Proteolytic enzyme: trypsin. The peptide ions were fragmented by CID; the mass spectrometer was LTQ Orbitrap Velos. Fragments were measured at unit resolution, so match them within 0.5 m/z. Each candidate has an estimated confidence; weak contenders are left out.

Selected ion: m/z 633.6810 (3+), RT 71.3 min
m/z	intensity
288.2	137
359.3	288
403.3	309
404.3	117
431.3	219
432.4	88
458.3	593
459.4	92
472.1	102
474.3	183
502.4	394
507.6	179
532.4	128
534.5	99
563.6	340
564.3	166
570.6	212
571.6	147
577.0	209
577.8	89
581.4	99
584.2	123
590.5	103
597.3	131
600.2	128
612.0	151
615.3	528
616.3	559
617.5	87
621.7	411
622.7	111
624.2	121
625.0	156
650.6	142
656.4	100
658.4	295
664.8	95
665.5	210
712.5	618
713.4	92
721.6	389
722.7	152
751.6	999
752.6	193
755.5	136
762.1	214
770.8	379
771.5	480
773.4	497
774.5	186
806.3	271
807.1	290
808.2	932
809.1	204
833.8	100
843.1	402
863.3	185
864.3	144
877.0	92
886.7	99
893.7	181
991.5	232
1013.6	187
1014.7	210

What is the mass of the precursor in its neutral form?
The m/z less the proton mass (1.00728), all multiplied by 3, is 1898.021 Da.

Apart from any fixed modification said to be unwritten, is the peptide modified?
The answer is no.

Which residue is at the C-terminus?
Arginine (R).

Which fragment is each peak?
* 288.2 = y2
* 359.3 = y3
* 458.3 = y4
* 459.4 = y4 13C
* 563.6 = b11^2
* 621.7 = b12^2 or y11^2
* 650.6 = y12^2
* 658.4 = y6
* 664.8 = b13^2
* 712.5 = b14-H2O^2
* 721.6 = b14^2
* 770.8 = b15^2
* 773.4 = y7
* 774.5 = y7 13C
* 843.1 = y16^2
* 863.3 = b17^2
* 886.7 = y8
* 1013.6 = b10
* 1014.7 = y9

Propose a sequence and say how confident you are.
  TLAENAGLDQIDSLVALR: 0.90

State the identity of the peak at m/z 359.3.
For m/z 359.3, the assignment is y3: the last 3 residues (ALR), charge 1+.

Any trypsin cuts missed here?
Zero missed sites.

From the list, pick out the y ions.
y2, y3, y4, y6, y7, y8, y9, y12 and y16.

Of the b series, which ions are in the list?
b10, b11, b13, b14, b15 and b17.